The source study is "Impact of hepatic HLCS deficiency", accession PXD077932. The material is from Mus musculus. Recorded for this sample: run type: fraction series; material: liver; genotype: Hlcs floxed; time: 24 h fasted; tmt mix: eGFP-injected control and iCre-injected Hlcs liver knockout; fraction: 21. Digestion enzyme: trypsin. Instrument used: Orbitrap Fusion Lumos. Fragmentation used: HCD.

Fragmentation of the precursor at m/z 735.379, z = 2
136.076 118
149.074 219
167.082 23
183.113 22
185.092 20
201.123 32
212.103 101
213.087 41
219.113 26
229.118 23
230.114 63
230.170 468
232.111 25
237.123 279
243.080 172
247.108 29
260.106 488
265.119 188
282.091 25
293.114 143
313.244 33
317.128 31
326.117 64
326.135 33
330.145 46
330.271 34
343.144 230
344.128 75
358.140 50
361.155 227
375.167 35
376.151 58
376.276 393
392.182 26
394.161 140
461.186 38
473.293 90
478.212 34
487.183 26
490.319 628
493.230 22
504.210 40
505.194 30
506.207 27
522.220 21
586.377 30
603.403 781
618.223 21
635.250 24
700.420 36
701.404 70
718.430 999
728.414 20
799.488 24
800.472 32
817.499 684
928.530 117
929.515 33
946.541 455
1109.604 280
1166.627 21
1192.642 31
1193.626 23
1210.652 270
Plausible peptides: {"MQTYEVDLNK(tmt)": "confident, 99%"}
Mods: a TMT 6/10/11-plex tag on K10
Elemental formula: C61[13C]4H105N14[15N]O21S
Calculated monoisotopic mass: 1468.7435 Da
Share of listed intensity explained: 90%
Bond coverage: 8 of 9
Protein: Succinate dehydrogenase [ubiquinone] iron-sulfur subunit, mitochondrial (Sdhb, Q9CQA3)
Residues: 60-69
Labelled peaks:
* 136.076 = Imm-Y
* 201.123 = internal EV-CO
* 212.103 = internal QT-H2O
* 229.118 = internal EV
* 230.114 = internal QT
* 230.170 = intact tag
* 232.111 = a2
* 237.123 = internal TY-CO
* 243.080 = b2-NH3
* 247.108 = internal TY-H2O
* 260.106 = b2
* 265.119 = internal TY
* 293.114 = internal YE
* 343.144 = b3-H2O
* 344.128 = b3-NH3
* 361.155 = b3
* 376.151 = internal TYE-H2O
* 376.276 = y1
* 392.182 = internal YEV
* 394.161 = internal TYE
* 473.293 = y2-NH3
* 490.319 = y2
* 493.230 = internal TYEV
* 506.207 = b4-H2O
* 522.220 = internal QTYE
* 586.377 = y3-NH3
* 603.403 = y3
* 635.250 = b5-H2O
* 700.420 = y4-H2O
* 701.404 = y4-NH3
* 718.430 = y4
* 799.488 = y5-H2O
* 800.472 = y5-NH3
* 817.499 = y5
* 928.530 = y6-H2O
* 929.515 = y6-NH3
* 946.541 = y6
* 1109.604 = y7
* 1192.642 = y8-H2O
* 1193.626 = y8-NH3
* 1210.652 = y8